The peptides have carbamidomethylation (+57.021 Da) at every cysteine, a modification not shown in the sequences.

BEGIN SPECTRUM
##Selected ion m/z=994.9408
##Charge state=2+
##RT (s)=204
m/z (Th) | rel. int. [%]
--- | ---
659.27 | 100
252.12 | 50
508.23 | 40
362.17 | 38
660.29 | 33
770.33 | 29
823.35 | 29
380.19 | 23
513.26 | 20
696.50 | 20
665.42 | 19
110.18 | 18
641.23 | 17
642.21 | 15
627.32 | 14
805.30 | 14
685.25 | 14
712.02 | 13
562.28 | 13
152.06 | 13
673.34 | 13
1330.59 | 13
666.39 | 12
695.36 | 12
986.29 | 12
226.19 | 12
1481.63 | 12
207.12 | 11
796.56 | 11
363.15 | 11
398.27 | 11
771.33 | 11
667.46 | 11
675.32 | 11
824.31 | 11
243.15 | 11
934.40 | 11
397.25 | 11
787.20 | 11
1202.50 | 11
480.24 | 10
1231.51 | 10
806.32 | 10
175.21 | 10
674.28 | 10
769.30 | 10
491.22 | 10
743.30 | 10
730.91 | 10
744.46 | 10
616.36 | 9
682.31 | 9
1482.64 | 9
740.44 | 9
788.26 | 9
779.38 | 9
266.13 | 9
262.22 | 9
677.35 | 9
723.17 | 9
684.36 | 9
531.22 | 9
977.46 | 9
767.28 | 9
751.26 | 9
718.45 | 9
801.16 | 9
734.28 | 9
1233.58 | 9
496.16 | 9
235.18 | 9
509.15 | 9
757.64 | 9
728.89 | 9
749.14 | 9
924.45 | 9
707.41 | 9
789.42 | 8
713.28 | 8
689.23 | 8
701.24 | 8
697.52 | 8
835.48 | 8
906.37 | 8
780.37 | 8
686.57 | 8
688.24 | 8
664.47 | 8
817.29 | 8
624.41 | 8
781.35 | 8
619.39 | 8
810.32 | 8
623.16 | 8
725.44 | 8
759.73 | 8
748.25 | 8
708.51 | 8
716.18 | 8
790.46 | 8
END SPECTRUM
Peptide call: HNQQPTETEHQPGNEDK
Conf.: 0.99
Monoisotopic mass: 1987.8620 Da; Explained intensity: 37%; Backbone bonds with an ion: 9 of 16; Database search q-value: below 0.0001; From protein: Hydrogenase-1 small chain (hyaA, P69739); Residues: 354-370; Taxon: Escherichia coli; Measured neutral mass: 1987.867 Da; Stretches of unproven order: H1-N2, P5-E7, T8-E9, G13-E15, D16-K17
Annotated peaks: {"y2 +DK": 262.22, "y5 +GNE": 562.28, "y6 +P": 659.27, "y8 +HQ": 924.45, "y13": 1481.63, "b2 +HN": 252.12, "b3 +Q": 380.19, "b4 +Q": 508.23, "b7 +PTE": 835.48, "b10 +TEH": 1202.50, "b11 +Q": 1330.59, "y7-NH3": 770.33, "y8-H2O": 906.37, "b2-NH3": 235.18, "b3-H2O": 362.17, "b4-NH3": 491.22, "b6-H2O": 688.24, "b6-NH3": 689.23, "b7-H2O": 817.29, "a4": 480.24, "b4 iso1": 509.15, "y6 iso1": 660.29, "y7-NH3 iso1": 771.33, "y13 iso1": 1482.64}

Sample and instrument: Organism of origin: Escherichia coli. Sample details: material: cell pellet; medium: Mueller-Hinton II broth; time: overnight culture. The digesting enzyme was trypsin. Spectra from Orbitrap Fusion Lumos, fragmentation method HCD. Fragment tolerance: 0.5 m/z.